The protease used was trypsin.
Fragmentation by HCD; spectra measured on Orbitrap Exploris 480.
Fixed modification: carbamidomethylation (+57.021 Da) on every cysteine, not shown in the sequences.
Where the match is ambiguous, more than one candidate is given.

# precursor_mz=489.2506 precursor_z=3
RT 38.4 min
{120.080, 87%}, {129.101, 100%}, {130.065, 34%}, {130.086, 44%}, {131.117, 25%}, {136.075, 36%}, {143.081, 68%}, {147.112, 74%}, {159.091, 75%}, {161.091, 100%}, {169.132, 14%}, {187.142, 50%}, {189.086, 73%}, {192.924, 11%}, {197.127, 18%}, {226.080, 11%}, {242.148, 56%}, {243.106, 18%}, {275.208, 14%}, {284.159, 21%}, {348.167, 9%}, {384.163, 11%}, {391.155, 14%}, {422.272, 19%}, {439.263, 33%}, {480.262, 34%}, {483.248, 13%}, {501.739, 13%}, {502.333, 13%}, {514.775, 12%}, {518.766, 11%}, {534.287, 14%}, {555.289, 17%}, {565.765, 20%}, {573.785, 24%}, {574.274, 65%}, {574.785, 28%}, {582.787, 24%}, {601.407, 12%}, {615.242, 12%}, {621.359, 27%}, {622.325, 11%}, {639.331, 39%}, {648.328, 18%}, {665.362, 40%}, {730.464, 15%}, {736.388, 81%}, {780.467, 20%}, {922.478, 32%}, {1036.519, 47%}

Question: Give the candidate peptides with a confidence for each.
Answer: STLQNWANEFKK (99%)

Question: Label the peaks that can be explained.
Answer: 161.091 is a(2) | 129.101 is y(1)-H2O | 120.080 is Imm-F | 736.388 is y(6) | 159.091 is Imm-W | 147.112 is y(1) | 189.086 is b(2) | 574.274 is y(9)-NH3 2+ | 242.148 is int. LQ | 1036.519 is y(8) | 130.086 is y(1)-NH3 | 665.362 is y(5) | 639.331 is y(10) 2+ | 922.478 is y(7) | 573.785 is y(9)-H2O 2+ | 582.787 is y(9) 2+ | 284.159 is b(3)-H2O | 422.272 is y(3) | 243.106 is int. QN | 648.328 is y(5)-NH3 | 275.208 is y(2) | 534.287 is y(4)-NH3 | 483.248 is precursor-H2O 3+ | 518.766 is y(8) 2+